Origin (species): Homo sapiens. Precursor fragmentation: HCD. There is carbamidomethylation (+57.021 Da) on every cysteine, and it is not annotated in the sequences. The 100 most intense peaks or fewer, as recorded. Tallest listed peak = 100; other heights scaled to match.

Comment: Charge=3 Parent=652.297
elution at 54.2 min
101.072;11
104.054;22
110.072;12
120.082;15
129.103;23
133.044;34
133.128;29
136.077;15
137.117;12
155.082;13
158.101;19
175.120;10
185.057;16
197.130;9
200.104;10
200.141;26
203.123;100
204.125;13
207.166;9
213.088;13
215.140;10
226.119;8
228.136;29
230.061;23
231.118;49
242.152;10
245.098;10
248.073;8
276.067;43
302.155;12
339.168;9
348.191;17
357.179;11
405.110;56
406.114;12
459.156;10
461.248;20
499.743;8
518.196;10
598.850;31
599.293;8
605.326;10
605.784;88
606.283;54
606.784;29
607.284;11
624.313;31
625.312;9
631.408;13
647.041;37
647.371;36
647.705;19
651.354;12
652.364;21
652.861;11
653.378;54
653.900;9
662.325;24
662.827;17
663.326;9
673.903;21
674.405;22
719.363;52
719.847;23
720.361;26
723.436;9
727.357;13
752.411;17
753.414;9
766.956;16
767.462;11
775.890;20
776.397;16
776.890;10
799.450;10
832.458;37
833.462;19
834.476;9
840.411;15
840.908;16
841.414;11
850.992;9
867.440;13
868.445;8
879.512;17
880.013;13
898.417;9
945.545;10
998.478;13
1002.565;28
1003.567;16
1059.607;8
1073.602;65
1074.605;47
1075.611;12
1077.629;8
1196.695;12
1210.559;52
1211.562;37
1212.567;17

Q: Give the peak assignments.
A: 175.12 -> y1 +R; 461.25 -> y4 +GTQ; 624.31 -> y5 +Y; 752.41 -> y6 +K; 867.44 -> y7 +D; 998.48 -> y8 +M; 499.74 -> y8²⁺; 1210.56 -> y10 +PD; 605.78 -> y10²⁺; 662.33 -> y11²⁺ +L; 775.89 -> y13²⁺ +IN; 840.41 -> y14²⁺ +E; 276.07 -> b2 +CD; 405.11 -> b3 +E; 518.20 -> b4 +I; 133.04 -> a1; 248.07 -> a2; 339.17 -> EIN-H2O internal; 357.18 -> EIN internal; 459.16 -> PDMD internal; 101.07 -> imm Q; 104.05 -> imm M; 136.08 -> imm Y; 406.11 -> b3 iso1; 606.28 -> y10²⁺ iso1; 606.78 -> y10²⁺ iso2; 607.28 -> y10²⁺ iso3; 625.31 -> y5 iso1; 662.83 -> y11²⁺ iso1; 663.33 -> y11²⁺ iso2; 753.41 -> y6 iso1; 776.40 -> y13²⁺ iso1; 840.91 -> y14²⁺ iso1; 841.41 -> y14²⁺ iso2; 868.45 -> y7 iso1; 1211.56 -> y10 iso1; 1212.57 -> y10 iso2

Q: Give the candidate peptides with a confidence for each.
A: CDEINLPDMDKYGTQR
Probability: 0.99

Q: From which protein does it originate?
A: Cytoplasmic dynein 1 heavy chain 1 (DYNC1H1, Q14204), residues 2663 to 2678.